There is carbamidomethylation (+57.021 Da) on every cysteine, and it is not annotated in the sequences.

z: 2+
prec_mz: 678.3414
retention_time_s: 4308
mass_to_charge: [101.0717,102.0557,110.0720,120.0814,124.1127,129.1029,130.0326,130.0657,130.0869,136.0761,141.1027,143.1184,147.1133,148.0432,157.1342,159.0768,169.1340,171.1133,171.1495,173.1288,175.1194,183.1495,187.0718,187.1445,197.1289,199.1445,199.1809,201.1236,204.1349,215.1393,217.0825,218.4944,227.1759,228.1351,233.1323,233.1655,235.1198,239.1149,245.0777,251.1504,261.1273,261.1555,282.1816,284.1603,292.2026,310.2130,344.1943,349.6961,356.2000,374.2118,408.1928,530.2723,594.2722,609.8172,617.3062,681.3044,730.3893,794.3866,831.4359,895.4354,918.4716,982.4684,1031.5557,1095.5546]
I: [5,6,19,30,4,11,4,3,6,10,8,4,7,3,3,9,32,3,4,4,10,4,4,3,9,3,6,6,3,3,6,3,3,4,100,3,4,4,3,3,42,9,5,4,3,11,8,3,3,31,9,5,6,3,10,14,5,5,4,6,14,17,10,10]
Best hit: M(ox)ILSTISWM(ox)GGK
How sure: very strong, 99%
Mods: oxidation on M1 and oxidation on M9
Chemical formula: C59H98N14O18S2
Monoisotopic mass: 1354.6625 Da
Share of listed intensity explained: 64%
Bonds covered: 10 of 11
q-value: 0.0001
Source protein: Cell cycle control protein 50A (TMEM30A, Q9NV96)
Location: 310-321
Precursor neutral mass: 1354.668 Da
Order not shown by the fragments: M1-I2
Assigned peaks:
147.1133 → y1
204.1349 → y2
261.1555 → y3
408.1928 → y4
594.2722 → y5
681.3044 → y6
794.3866 → y7
895.4354 → y8
982.4684 → y9
1095.5546 → y10
261.1273 → b2
374.2118 → b3
129.1029 → y1-H2O
130.0869 → y1-NH3
344.1943 → y4-CH4SO
530.2723 → y5-CH4SO
617.3062 → y6-CH4SO
730.3893 → y7-CH4SO
831.4359 → y8-CH4SO
918.4716 → y9-CH4SO
1031.5557 → y10-CH4SO
197.1289 → b2-CH4SO
310.2130 → b3-CH4SO
356.2000 → b3-H2O
233.1323 → a2
173.1288 → LS-CO internal
187.1445 → TI-CO internal
199.1809 → IL-CO internal
201.1236 → LS internal
215.1393 → TI internal
227.1759 → IL internal

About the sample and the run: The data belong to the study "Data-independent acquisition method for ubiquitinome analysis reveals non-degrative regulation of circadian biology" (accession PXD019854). The sample material stems from Homo sapiens. The protein sample was treated with trypsin for digestion. Instrument = Q Exactive; fragmentation = HCD.